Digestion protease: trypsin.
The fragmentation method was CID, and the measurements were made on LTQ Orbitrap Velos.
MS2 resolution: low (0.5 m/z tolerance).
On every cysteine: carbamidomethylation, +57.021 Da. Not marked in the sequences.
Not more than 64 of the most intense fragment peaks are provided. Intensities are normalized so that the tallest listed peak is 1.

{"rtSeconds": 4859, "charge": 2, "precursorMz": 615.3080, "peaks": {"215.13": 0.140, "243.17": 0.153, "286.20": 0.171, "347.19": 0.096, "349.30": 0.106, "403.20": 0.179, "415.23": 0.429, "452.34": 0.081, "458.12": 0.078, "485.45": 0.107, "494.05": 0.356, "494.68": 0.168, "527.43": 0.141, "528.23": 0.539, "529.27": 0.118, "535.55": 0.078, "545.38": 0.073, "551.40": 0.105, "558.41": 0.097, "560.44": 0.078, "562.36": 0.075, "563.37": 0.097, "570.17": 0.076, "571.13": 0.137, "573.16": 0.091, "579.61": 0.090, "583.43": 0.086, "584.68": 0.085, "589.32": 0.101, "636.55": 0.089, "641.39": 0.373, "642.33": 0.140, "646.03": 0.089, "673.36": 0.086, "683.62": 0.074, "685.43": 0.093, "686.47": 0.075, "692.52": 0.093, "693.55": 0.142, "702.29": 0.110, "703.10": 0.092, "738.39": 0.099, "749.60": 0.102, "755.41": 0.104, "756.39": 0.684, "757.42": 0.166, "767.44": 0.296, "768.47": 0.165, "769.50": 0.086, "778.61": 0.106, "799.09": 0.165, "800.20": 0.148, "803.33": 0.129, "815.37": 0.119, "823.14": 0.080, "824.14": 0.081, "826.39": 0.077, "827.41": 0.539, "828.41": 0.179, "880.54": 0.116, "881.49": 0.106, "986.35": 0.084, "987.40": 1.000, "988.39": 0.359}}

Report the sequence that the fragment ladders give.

The precursor at m/z 615.3080, charge 2+, has a neutral mass of 1228.601 Da.

The y ions, taken from the C-terminus, build up from water plus a proton (19.018):
y? 286.20: +267.18 = an unread stretch
y? 415.23: +129.03 = E
y? 528.23: +113.00 = L/I
y? 641.39: +113.16 = L/I
y? 756.39: +115.00 = D
y? 827.41: +71.02 = A
y? 987.40: +159.99 = C(+57.02)
Step from the final y ion to the whole peptide (MH+): 242.21 = tentatively E + L/I, or K/Q + N, order unknown

For the b series, read from the N-terminus and start from a proton (1.007):
b2 243.17: +242.16 = tentatively E + L/I, or K/Q + N, order unknown
b3 403.20: +160.03 = C(+57.02)
b? 589.32: +186.12 = tentatively W, or A + D, or E + G, or S + V, order unknown
b? 702.29: +112.97 = L/I
b? 815.37: +113.08 = L/I
The last b ion falls 396.23 short of MH+ minus water, which corresponds to an unread stretch

Result: (242.16 Da)CADLLE(267.18 Da), incomplete where a mass is shown. L stands for leucine or isoleucine, which have the same mass.

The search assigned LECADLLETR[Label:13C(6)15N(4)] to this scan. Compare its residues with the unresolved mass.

LE weighs 242.127, for the gap of 242.16.
TR[Label:13C(6)15N(4)] weighs 267.157, for the gap of 267.18.
Its calculated mass is 1228.600 Da, and the precursor gives 1228.601.

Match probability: 99%
Fragment assignments: [(987.40, "y8"), (756.39, "y6"), (528.23, "y4"), (827.41, "y7"), (415.23, "y3"), (641.39, "y5"), (988.39, "y8 isotope"), (494.05, "y8++"), (828.41, "y7 isotope"), (403.20, "b3"), (286.20, "y2"), (757.42, "y6 isotope"), (243.17, "b2"), (642.33, "y5 isotope"), (215.13, "a2"), (571.13, "b5-H2O"), (815.37, "b7"), (529.27, "y4 isotope"), (702.29, "b6"), (589.32, "b5"), (738.39, "y6-H2O")]